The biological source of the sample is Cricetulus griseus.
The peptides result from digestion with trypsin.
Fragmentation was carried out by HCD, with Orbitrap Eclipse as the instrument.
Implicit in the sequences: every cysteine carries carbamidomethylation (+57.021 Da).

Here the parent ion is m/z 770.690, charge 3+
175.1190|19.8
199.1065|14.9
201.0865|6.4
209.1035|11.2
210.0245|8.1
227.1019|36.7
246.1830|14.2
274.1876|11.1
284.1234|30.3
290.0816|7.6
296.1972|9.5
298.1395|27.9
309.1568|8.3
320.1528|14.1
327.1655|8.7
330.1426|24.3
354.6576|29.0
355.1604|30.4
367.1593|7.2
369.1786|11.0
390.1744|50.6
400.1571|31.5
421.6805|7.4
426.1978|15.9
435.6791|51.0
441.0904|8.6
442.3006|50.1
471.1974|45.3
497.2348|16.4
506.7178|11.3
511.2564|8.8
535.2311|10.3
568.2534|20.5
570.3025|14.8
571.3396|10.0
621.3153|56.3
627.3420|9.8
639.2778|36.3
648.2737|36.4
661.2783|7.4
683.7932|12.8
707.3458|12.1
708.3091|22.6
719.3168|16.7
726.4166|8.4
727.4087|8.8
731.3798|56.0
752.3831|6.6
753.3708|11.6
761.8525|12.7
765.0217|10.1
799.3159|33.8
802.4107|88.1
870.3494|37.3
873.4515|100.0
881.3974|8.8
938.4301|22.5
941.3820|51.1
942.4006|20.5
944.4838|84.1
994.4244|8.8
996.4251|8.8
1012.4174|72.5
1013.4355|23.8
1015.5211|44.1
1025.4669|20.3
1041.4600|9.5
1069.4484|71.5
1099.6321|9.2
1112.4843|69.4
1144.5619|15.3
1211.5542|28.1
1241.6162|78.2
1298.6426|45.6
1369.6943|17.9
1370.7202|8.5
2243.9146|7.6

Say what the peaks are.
[(199.1065, "internal-PE-CO"), (201.0865, "internal-EA"), (209.1035, "b2"), (227.1019, "internal-PE"), (246.1830, "y2"), (284.1234, "internal-GPE"), (290.0816, "internal-CE"), (296.1972, "internal-PVV"), (298.1395, "internal-PEA"), (355.1604, "internal-AGPE"), (369.1786, "internal-PEAA"), (400.1571, "b9(2+)"), (435.6791, "b10(2+)"), (442.3006, "y4"), (471.1974, "b11(2+)"), (506.7178, "b12(2+)"), (535.2311, "b13(2+)"), (568.2534, "b7"), (571.3396, "y5"), (621.3153, "y12(2+)"), (639.2778, "b8"), (648.2737, "b15(2+)"), (683.7932, "b16(2+)"), (719.3168, "b17(2+)"), (731.3798, "y6"), (765.0217, "precursor-NH3(3+)"), (799.3159, "b9"), (802.4107, "y7"), (870.3494, "b10"), (873.4515, "y8"), (941.3820, "b11"), (944.4838, "y9"), (994.4244, "b12-H2O"), (1012.4174, "b12"), (1015.5211, "y10"), (1069.4484, "b13"), (1144.5619, "y11"), (1241.6162, "y12"), (1298.6426, "y13"), (1369.6943, "y14")]

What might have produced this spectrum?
{"AHSSGGAACAAAGPEAAAACEPVVK": "near certain, 99%"}